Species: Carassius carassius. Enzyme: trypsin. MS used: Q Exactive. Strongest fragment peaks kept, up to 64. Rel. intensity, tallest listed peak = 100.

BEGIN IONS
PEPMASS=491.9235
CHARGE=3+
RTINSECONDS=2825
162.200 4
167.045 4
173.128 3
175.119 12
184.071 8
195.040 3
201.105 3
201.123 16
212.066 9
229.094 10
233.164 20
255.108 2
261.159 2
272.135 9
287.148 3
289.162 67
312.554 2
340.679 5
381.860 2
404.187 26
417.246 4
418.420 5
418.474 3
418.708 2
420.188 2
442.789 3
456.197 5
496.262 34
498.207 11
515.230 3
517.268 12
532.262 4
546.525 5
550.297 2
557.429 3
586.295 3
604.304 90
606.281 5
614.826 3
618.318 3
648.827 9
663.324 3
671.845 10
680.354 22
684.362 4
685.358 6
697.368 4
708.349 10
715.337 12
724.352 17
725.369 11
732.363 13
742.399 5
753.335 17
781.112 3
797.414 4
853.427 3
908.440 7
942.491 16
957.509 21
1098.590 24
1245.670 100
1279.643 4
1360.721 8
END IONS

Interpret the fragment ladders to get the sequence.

A precursor at m/z 491.9235 with charge 3+ means a neutral mass of 1472.749 Da.

y ions in order from the C-terminus, measured from water plus a proton (19.018):
y1 175.119: +156.101 = R
y2 289.162: +114.043 = N
y3 404.187: +115.025 = D
y4 517.268: +113.081 = L/I
y5 604.304: +87.036 = S
y6 732.363: +128.059 = Q
y8 942.491: +210.128 = possibly L/I + P
y9 1098.590: +156.099 = R
y10 1245.670: +147.080 = F
Last y ion to MH+: 228.09 = possibly M + P, or N + N

From a start of one proton (1.007), the b ions read from the N-terminal end:
b2 229.094: +228.087 = possibly M + P, or N + N
b4 532.262: +303.168 = possibly F + R
b6 742.399: +210.137 = possibly L/I + P

Putting the steps together: {228.087}FR{210.137}QSLDNR. This is not a full sequence. Any L could be I.

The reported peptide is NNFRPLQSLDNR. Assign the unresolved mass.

NN accounts for the 228.087 gap (calc. 228.086).
PL accounts for the 210.137 gap (calc. 210.137).
Its calculated mass is 1472.748 Da, and the precursor gives 1472.749.

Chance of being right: 0.99
Peak labels:
- 175.119: y1
- 289.162: y2
- 404.187: y3
- 517.268: y4
- 604.304: y5
- 732.363: y6
- 942.491: y8
- 1098.590: y9
- 1245.670: y10
- 680.354: y11²⁺
- 229.094: b2
- 532.262: b4
- 742.399: b6
- 272.135: y2-NH3
- 586.295: y5-H2O
- 715.337: y6-NH3
- 614.826: y10-NH3²⁺
- 671.845: y11-NH3²⁺
- 212.066: b2-NH3
- 515.230: b4-NH3
- 725.369: b6-NH3
- 853.427: b7-NH3
- 173.128: int. SL-CO
- 201.123: int. SL